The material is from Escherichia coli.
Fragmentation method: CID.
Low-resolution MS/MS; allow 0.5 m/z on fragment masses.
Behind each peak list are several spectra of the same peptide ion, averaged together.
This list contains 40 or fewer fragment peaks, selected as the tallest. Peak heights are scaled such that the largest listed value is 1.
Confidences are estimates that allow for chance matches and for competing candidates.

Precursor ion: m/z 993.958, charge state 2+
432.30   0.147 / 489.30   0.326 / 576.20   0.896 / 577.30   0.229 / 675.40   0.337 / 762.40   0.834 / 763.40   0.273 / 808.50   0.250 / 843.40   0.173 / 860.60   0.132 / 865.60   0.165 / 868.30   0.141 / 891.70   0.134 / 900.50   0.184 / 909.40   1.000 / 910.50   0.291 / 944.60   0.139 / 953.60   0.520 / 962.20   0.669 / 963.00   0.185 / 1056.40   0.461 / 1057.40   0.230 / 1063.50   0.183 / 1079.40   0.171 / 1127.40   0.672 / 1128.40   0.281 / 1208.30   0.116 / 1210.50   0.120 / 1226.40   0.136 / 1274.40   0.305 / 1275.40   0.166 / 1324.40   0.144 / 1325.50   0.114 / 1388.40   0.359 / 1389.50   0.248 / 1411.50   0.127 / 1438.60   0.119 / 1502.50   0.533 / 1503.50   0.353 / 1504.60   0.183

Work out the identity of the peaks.
432.30 -> y4 | 489.30 -> y5 | 576.20 -> y6 | 577.30 -> y6 iso1 | 675.40 -> y7 | 762.40 -> y8 | 763.40 -> y8 iso1 | 808.50 -> y15^2+ | 843.40 -> b8-NH3 | 865.60 -> y16^2+ | 909.40 -> y9 | 910.50 -> y9 iso1 | 1056.40 -> y10 | 1057.40 -> y10 iso1 | 1127.40 -> y11 | 1128.40 -> y11 iso1 | 1208.30 -> b11-NH3 | 1274.40 -> y12 | 1275.40 -> y12 iso1 | 1388.40 -> y13 | 1389.50 -> y13 iso1 | 1411.50 -> b13 | 1502.50 -> y14 | 1503.50 -> y14 iso1

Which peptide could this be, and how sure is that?
GISNLNNM(+15.99)AM(+15.99)FSVSGPGMK
Estimated confidence: near certain

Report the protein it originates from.
Bifunctional aspartokinase/homoserine dehydrogenase 1 (thrA, P00561), residues 308 to 326.

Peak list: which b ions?
b13.

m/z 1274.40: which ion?
m/z 1274.40 is due to y12, that is, the last 12 residues (MAMFSVSGPGMK), charge 1+.